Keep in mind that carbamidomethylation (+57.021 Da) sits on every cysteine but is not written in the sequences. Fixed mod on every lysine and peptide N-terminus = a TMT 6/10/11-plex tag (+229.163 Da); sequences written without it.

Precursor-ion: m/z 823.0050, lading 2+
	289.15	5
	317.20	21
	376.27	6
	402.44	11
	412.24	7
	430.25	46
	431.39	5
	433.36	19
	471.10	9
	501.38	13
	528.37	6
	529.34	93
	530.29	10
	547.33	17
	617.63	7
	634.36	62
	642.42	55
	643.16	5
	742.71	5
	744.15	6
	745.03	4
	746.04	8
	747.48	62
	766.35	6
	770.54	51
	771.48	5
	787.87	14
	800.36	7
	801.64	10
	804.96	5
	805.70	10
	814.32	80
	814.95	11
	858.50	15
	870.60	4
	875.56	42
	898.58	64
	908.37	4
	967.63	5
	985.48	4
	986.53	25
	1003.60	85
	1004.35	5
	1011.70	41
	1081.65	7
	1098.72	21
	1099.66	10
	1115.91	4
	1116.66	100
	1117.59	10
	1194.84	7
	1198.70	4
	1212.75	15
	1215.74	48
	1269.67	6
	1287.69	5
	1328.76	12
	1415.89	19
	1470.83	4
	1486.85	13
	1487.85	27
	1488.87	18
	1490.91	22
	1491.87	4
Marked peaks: a1 at 289.15, b1 at 317.20, y1 at 376.27, a2 at 402.44, b2-H2O at 412.24, b2 at 430.25, b2 M+1 at 431.39, y2 at 433.36, a3 at 501.38, b3 at 529.34, y3 at 547.33, y4 at 634.36, b4 at 642.42, y5 at 747.48, b5 at 770.54, b5 M+1 at 771.48, precursor-H2O++ at 814.32, y6-NH3 at 858.50, a6 at 870.60, y6 at 875.56, b6 at 898.58, y7-H2O at 985.48, y7-NH3 at 986.53, y7 at 1003.60, b7 at 1011.70, b8-NH3 at 1081.65, b8 at 1098.72, y8 at 1116.66, y8 M+1 at 1117.59, b9-H2O at 1194.84, y9-NH3 at 1198.70, b9 at 1212.75, y9 at 1215.74, b10 at 1269.67, y10 at 1328.76
Sequence: SIVIQQLSNGK
Probability: 99%
Theoretical neutral mass: 1643.9976 Da | Precursor mass error: -1.3 ppm | Species: Homo sapiens | Observed mass: 1643.995 Da

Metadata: This one is from Homo sapiens. Proteins were subjected to digestion with trypsin. The instrument in this experiment was Orbitrap Fusion Lumos; ions were fragmented by CID. The fragment scans are low resolution (about ±0.5 m/z).